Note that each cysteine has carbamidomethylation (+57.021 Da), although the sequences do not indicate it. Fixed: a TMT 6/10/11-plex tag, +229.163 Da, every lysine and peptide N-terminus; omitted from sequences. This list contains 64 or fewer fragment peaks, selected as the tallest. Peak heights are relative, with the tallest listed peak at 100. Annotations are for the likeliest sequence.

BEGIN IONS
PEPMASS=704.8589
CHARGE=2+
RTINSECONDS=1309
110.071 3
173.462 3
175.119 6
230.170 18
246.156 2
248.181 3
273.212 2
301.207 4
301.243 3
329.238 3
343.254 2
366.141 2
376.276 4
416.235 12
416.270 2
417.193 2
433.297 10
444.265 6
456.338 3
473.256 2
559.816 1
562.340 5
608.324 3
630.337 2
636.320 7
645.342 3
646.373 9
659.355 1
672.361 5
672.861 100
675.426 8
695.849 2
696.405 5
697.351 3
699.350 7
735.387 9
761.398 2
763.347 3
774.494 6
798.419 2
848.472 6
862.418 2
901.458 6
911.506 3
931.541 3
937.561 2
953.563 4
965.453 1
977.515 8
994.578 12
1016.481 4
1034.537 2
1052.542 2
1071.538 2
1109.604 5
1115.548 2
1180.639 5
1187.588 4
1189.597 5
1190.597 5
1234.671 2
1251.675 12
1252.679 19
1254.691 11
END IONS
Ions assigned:
175.119,y(1)
646.373,y(5)
761.398,y(6)
965.453,y(8)
329.238,b(1)
444.265,b(2)
763.347,b(5)
862.418,b(6)
417.193,y(3)-17
901.458,y(8)-64
1016.481,y(9)-64
699.350,b(5)-64
798.419,b(6)-64
911.506,b(7)-64
1071.538,b(8)-64
301.243,a(1)
416.270,a(2)
672.861,precursor-64^2+
695.849,precursor-18^2+
230.170,tag ion
Peptide: VDGM(ox)DVLCVR
Posterior probability: 90%
Modifications: oxidation on M4
Monoisotopic mass: 1407.7053 Da
Precursor error: -1.5 ppm
Share of listed intensity explained: 46%
Backbone bonds with an ion: 6 of 9
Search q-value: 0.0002
Protein match: Pyruvate dehydrogenase E1 component subunit alpha, testis-specific form, mitochondrial (PDHA2, P29803)
Position in protein: 252-261
Taxon: Homo sapiens
Residues the ladder does not order: G3-M4, L7-V9
Likely interfering peptide: ADGYVLEGK (2+), giving y(1) 376.276, b(2) 416.235, y(2) 433.297, b(3) 473.256, y(3) 562.340, b(4) 636.320, y(4) 675.426, b(5) 735.387, y(5) 774.494, b(6) 848.472, y(6) 937.561, b(7) 977.515, y(7) 994.578, b(8) 1034.537, y(8) 1109.604

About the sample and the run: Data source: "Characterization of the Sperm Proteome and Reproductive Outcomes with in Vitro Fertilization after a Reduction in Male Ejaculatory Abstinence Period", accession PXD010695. Sample: Homo sapiens. Sample conditions: material: sperm from semen; clinical group: normal. Digestion protease: trypsin. The fragmentation method was HCD, and the measurements were made on Orbitrap Fusion.